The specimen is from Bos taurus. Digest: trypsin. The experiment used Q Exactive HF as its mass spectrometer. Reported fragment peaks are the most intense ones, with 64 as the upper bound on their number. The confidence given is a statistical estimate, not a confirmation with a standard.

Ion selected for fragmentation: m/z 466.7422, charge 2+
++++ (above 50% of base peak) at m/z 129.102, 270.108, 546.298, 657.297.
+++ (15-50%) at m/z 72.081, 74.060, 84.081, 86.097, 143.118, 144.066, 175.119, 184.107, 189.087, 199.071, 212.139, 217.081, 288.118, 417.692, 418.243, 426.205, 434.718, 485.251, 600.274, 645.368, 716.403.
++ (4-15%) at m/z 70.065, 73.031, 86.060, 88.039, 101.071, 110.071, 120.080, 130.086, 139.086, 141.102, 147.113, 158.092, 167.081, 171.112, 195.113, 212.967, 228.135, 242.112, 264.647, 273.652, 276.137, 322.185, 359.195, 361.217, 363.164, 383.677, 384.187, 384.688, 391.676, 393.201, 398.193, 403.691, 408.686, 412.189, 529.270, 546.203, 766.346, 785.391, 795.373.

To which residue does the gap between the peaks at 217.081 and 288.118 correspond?
Peak-to-peak difference 71.037; matches alanine (A), residue mass 71.037.

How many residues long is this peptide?
A total of 9 residues.

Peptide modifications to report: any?
No.

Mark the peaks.
- 175.119: y1
- 361.217: y3
- 418.243: y4
- 546.298: y5
- 273.652: y5 2+
- 645.368: y6
- 716.403: y7
- 217.081: b2
- 288.118: b3
- 158.092: y1-NH3
- 529.270: y5-NH3
- 264.647: y5-H2O 2+
- 199.071: b2-H2O
- 270.108: b3-H2O
- 88.039: a1
- 189.087: a2
- 143.118: AV-CO internal
- 171.112: AV internal
- 228.135: VQ internal
- 72.081: imm. V
- 74.060: imm. T
- 101.071: imm. Q

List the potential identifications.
{"DTAVQGSVR": "confident, 99%"}
Probably co-isolated: M[Oxidation]KGDYFR, charge 2, m/z 466.72; its peaks: b2 276.137, y2 322.185, y3 485.251, y4 600.274, y5 657.297, y6 785.391